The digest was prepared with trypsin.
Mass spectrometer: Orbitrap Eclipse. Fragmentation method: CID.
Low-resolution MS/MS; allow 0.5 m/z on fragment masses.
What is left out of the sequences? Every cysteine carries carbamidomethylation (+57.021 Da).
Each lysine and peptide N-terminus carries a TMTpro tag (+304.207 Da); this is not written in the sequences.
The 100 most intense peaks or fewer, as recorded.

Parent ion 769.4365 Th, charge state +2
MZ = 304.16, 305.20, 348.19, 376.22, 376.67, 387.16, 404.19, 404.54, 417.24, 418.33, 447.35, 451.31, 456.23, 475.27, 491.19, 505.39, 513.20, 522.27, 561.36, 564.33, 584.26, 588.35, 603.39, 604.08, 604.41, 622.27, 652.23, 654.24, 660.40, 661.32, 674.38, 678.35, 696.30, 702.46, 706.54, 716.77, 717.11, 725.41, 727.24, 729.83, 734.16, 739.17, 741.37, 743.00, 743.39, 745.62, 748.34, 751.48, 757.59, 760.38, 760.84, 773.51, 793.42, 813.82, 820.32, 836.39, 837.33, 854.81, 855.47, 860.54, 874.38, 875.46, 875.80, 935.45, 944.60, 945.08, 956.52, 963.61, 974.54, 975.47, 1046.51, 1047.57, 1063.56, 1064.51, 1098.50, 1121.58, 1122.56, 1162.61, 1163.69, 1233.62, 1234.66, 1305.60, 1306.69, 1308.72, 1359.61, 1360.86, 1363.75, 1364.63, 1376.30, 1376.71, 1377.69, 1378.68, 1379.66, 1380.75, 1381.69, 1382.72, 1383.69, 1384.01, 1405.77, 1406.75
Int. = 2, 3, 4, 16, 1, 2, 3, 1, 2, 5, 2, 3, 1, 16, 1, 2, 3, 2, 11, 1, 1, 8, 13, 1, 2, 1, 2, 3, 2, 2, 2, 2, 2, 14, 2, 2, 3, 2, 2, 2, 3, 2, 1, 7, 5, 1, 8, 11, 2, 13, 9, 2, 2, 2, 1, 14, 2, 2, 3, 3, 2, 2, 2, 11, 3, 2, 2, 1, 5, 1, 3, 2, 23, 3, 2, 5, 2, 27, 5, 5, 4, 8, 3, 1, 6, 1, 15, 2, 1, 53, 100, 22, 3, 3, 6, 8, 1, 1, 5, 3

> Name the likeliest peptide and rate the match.
AVQVASNFLER (high, 99%)

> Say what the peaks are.
m/z 417.24: y3
m/z 678.35: y5
m/z 836.39: y7
m/z 935.45: y8
m/z 1063.56: y9
m/z 1162.61: y10
m/z 376.22: b1
m/z 475.27: b2
m/z 603.39: b3
m/z 702.46: b4
m/z 773.51: b5
m/z 860.54: b6
m/z 974.54: b7
m/z 1121.58: b8
m/z 1234.66: b9
m/z 1363.75: b10
m/z 660.40: y5-H2O
m/z 748.34: y6-NH3
m/z 1046.51: y9-NH3
m/z 348.19: a1
m/z 674.38: a4
m/z 760.38: p-H2O^2
m/z 837.33: y7 isotope
m/z 975.47: b7 isotope
m/z 1047.57: y9-NH3 isotope
m/z 1064.51: y9 isotope
m/z 1122.56: b8 isotope
m/z 1163.69: y10 isotope
m/z 1364.63: b10 isotope

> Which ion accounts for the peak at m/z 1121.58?
The identity of the m/z 1121.58 peak is b8: the first 8 residues (AVQVASNF), charge 1+.